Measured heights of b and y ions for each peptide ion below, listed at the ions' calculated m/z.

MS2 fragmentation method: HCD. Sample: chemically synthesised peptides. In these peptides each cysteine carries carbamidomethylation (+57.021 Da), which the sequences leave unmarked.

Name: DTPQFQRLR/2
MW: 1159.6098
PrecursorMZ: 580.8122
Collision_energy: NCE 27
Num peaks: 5
175.119 6 y1
217.082 2 b2
472.775 18 y7++
523.299 100 y8++
986.505 2 b8

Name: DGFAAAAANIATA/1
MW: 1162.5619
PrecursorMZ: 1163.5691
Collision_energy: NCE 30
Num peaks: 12
191.103 4 y2
262.140 3 y3
320.124 13 b3
375.224 3 y4
391.161 34 b4
462.198 55 b5
533.235 100 b6
604.273 94 b7
675.310 55 b8
789.353 48 b9
902.437 57 b10
973.474 8 b11

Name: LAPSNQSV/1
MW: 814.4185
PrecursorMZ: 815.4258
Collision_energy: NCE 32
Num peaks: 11
118.086 1 y1
185.128 2 b2
282.181 1 b3
333.177 4 y3
447.220 6 y4
483.256 5 b5
534.252 3 y5
611.315 5 b6
631.305 100 y6
698.347 1 b7
702.342 6 y7

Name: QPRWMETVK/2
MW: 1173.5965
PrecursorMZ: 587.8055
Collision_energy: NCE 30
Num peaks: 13
147.113 100 y1
246.181 32 y2
347.229 28 y3
465.219 8 b7++
475.250 8 y7++
476.271 8 y4
514.753 8 b8++
523.776 8 y8++
607.312 4 y5
699.340 8 b5
828.382 36 b6
929.430 56 b7
1028.498 56 b8

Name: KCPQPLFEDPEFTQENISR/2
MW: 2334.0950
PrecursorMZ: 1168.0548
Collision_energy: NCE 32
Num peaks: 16
175.119 7 y1
289.133 12 b2
489.278 6 y4
514.244 5 b4
618.321 4 y5
746.379 5 y6
847.427 4 y7
911.436 15 y15++
994.495 6 y8
1023.992 8 y17++
1115.519 9 b9
1220.591 100 y10
1335.618 13 y11
1464.660 12 y12
1611.729 11 y13
1821.865 30 y15

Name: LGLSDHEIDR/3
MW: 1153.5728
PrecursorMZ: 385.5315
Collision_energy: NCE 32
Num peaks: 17
171.113 46 b2
175.119 100 y1
290.146 16 y2
335.169 93 y5++
371.229 2 b4
376.682 2 b7++
392.683 31 y6++
403.230 43 y3
436.199 77 y7++
492.741 22 y8++
521.252 49 y9++
532.273 84 y4
623.315 6 b6
669.331 77 y5
752.357 4 b7
784.358 27 y6
871.390 61 y7

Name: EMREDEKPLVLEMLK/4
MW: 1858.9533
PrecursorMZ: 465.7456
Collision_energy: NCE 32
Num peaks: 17
147.113 69 y1
260.197 64 y2
261.090 21 b2
317.186 12 y5++
391.237 62 y3
508.229 8 b8++
520.280 100 y4
533.964 5 y13+++
534.262 12 b13+++
564.771 23 b9++
614.306 17 b10++
633.364 83 y5
661.261 16 b5
732.432 7 y6
790.304 28 b6
918.399 16 b7
942.569 4 y8

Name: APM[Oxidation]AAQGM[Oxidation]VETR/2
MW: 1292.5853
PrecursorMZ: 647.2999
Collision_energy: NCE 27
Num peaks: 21
169.097 10 b2
175.119 4 y1
276.167 17 y2
316.133 14 b3
387.170 25 b4
405.209 8 y3
458.207 24 b5
504.278 6 y4
563.255 17 y10++
586.265 15 b6
611.781 100 y11++
643.287 1 b7
651.313 4 y5
708.334 39 y6
790.322 1 b8
836.393 38 y7
889.391 3 b9
907.430 29 y8
978.467 31 y9
1018.433 4 b10
1125.503 15 y10

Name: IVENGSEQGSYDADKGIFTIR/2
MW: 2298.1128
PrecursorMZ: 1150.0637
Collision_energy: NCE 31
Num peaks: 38
175.119 45 y1
213.160 38 b2
288.203 15 y2
342.202 12 b3
389.251 31 y3
456.245 6 b4
513.267 8 b5
536.319 65 y4
600.299 6 b6
649.403 13 y5
706.425 80 y6
721.867 11 y13++
729.341 8 b7
785.897 12 y14++
834.520 100 y7
850.418 13 y15++
857.400 8 b8
893.934 13 y16++
914.421 8 b9
922.445 29 y17++
949.547 27 y8
979.466 46 y18++
1001.453 5 b10
1020.584 72 y9
1043.987 49 y19++
1093.522 15 y20++
1135.611 46 y10
1164.517 2 b11
1279.544 4 b12
1298.674 33 y11
1385.706 27 y12
1442.727 87 y13
1570.786 25 y14
1699.829 15 y15
1763.808 6 b17
1786.861 9 y16
1843.882 9 y17
1957.925 4 y18

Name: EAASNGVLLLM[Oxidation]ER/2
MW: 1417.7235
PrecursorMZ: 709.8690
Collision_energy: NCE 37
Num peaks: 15
175.119 42 y1
201.087 73 b2
272.124 18 b3
304.162 20 y2
359.156 5 b4
451.197 35 y3
530.221 4 b6
564.281 56 y4
677.365 62 y5
790.449 100 y6
889.518 13 y7
946.539 31 y8
1060.582 15 y9
1147.614 13 y10
1218.651 5 y11